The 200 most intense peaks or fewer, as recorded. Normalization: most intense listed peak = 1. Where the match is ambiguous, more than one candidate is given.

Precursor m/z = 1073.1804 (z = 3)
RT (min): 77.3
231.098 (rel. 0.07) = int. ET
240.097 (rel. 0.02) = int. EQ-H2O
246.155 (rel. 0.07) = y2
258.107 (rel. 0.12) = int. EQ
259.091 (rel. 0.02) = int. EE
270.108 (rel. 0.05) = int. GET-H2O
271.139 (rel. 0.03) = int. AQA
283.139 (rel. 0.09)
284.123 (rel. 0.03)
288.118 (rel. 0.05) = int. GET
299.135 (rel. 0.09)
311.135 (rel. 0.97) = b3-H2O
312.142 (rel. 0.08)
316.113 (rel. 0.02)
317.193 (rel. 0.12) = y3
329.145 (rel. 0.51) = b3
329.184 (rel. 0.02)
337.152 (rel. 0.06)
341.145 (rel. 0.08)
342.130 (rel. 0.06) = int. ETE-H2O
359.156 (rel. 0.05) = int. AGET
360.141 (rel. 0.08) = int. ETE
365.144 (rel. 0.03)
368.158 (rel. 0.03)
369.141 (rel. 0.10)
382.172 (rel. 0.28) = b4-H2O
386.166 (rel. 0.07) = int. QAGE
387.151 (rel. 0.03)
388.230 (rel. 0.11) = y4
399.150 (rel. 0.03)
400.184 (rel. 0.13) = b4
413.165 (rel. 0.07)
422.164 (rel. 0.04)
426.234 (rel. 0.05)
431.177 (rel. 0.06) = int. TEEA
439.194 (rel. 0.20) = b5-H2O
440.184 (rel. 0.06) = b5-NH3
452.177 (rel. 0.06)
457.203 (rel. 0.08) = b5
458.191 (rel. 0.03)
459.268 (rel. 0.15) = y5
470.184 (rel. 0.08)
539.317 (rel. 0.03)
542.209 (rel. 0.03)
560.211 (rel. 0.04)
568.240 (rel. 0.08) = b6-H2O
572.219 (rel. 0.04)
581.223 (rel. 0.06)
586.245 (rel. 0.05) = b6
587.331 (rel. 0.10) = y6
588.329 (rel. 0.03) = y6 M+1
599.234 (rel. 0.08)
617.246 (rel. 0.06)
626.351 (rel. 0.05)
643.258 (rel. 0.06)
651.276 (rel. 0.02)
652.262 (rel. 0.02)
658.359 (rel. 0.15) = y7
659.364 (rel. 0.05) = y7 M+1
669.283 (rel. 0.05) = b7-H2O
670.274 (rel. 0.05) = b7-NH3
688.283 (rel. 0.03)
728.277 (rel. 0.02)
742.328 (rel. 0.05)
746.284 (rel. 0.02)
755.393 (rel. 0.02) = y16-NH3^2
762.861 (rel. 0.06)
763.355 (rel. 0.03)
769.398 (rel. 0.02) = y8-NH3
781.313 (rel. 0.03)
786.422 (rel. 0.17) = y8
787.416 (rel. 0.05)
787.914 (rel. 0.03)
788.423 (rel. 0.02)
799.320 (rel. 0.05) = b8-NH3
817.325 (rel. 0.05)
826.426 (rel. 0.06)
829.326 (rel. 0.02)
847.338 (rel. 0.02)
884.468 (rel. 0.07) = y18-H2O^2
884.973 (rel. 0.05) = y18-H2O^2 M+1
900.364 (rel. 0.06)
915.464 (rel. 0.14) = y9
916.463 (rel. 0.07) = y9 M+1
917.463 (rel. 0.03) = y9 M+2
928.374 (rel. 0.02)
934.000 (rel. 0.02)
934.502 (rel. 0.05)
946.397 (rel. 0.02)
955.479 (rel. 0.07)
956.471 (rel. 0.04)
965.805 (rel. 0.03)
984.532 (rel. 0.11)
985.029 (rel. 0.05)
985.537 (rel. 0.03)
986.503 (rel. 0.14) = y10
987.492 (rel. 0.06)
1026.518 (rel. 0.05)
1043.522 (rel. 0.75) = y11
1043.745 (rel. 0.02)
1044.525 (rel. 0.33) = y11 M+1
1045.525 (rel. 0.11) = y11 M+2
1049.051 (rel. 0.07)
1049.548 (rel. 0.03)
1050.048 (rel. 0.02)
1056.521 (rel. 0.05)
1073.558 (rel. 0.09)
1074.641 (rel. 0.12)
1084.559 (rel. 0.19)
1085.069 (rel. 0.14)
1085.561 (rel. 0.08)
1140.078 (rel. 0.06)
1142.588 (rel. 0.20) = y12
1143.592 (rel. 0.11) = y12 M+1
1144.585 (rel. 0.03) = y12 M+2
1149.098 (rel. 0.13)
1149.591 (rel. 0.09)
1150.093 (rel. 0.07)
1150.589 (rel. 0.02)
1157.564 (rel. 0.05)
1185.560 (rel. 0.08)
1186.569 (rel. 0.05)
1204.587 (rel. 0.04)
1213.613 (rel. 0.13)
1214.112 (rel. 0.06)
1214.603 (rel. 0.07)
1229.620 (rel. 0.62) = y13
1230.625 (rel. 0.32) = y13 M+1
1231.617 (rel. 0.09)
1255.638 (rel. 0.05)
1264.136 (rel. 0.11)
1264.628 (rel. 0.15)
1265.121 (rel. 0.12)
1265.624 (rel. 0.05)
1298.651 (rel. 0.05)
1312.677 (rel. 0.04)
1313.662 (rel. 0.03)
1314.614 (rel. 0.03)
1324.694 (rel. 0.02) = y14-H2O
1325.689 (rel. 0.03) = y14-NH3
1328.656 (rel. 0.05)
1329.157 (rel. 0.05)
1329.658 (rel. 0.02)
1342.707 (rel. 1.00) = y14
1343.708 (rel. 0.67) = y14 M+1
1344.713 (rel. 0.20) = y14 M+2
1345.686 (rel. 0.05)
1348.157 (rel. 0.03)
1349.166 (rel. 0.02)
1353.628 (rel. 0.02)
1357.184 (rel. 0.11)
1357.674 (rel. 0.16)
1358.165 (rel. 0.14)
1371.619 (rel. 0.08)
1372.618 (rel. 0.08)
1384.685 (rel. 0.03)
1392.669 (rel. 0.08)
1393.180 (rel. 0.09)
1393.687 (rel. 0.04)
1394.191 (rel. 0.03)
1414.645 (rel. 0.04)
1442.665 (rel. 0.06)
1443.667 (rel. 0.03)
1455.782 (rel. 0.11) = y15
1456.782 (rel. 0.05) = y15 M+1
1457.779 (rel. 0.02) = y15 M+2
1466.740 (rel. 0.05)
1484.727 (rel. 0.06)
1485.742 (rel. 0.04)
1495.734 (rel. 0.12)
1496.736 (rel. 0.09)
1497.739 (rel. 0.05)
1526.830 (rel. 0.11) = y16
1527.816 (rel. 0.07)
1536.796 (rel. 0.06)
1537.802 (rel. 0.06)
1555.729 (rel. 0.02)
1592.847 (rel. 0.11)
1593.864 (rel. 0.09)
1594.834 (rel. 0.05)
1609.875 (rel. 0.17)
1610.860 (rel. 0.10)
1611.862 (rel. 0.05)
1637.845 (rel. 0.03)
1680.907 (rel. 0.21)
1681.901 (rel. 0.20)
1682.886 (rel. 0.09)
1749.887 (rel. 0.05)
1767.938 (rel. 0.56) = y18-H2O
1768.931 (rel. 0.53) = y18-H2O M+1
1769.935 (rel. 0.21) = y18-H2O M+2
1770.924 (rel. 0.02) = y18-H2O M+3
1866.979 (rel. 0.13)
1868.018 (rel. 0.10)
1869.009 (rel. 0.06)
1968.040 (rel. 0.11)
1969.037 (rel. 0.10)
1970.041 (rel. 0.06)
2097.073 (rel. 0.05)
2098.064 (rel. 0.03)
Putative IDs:
* EAQAGETEEAETVSAM(+57.02)ALLSVGAEQAQAAAAR, probability 0.25
* EAQAGETEE(+57.02)AETVSAMALLSVGAEQAQAAAAR, probability 0.05
* EAQAGETEEAE(+57.02)TVSAMALLSVGAEQAQAAAAR, probability 0.05
* EAQAGETE(+57.02)EAETVSAMALLSVGAEQAQAAAAR, probability 0.05
The site of the modification is ambiguous.
Measured neutral mass: 3216.519 Da

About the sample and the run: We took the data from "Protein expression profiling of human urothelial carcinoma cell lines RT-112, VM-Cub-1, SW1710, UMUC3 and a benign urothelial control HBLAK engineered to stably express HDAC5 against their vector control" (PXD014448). The sample was obtained from Homo sapiens. Recorded for this sample: strain: SW1710; material: cultured cells; genotype: HDAC5 overexpression (lentiviral); health: urothelial carcinoma; medium: DMEM GlutaMAX with 10% fetal calf serum. Digestion enzyme: trypsin. How were the spectra acquired? On Q Exactive, using HCD.